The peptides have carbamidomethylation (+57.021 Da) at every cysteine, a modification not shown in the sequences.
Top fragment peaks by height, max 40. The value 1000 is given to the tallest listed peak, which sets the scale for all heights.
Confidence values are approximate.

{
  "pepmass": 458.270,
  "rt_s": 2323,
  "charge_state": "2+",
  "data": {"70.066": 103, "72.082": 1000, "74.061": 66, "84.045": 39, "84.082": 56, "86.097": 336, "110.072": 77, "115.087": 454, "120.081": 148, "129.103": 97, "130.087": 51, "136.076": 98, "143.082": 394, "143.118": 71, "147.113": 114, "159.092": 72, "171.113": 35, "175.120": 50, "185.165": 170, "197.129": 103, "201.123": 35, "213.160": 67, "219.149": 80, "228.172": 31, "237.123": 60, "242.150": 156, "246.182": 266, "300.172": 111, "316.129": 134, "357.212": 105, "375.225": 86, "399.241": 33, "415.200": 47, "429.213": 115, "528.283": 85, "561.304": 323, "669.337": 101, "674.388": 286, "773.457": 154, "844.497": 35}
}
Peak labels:
| m/z | ion |
|---|---|
| 72.08 | immonium V |
| 84.05 | immonium E-H2O |
| 84.08 | immonium K-NH3 |
| 86.10 | immonium L/I |
| 115.09 | a2 |
| 129.10 | y1-H2O |
| 130.09 | y1-NH3 |
| 143.08 | b2 |
| 143.12 | internal-AV-CO |
| 147.11 | y1 |
| 159.09 | immonium W |
| 171.11 | internal-AV |
| 185.17 | internal-VL-CO |
| 213.16 | internal-VL |
| 228.17 | y2-H2O |
| 242.15 | b3 |
| 246.18 | y2 |
| 300.17 | internal-LW |
| 316.13 | internal-WE |
| 357.21 | y3-H2O |
| 375.23 | y3 |
| 399.24 | internal-VLW |
| 415.20 | internal-WEV |
| 429.21 | internal-LWE |
| 528.28 | internal-VLWE |
| 561.30 | y4 |
| 674.39 | y5 |
| 773.46 | y6 |
| 844.50 | y7 |
Best hit: AAVLWEVK
Confidence: very high, 99%
Alternatives: none
Mods: none; Formula: C44H70N10O11; Intensity explained: 84%; Backbone bonds with an ion: 7 of 7; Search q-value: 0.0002; From protein: All-trans-retinol dehydrogenase [NAD(+)] ADH1B (ADH1B, P00325); Species: Homo sapiens; Measured neutral mass: 914.525 Da

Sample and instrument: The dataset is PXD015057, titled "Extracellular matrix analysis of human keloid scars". organism=Homo sapiens. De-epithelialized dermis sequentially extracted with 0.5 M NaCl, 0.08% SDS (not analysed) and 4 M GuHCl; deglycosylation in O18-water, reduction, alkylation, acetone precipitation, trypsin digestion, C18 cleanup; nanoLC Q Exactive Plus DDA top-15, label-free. The sample: material: dermis (de-epithelialized skin); extract: 0.5 M sodium chloride (loosely bound ECM fraction). Proteins were digested with trypsin.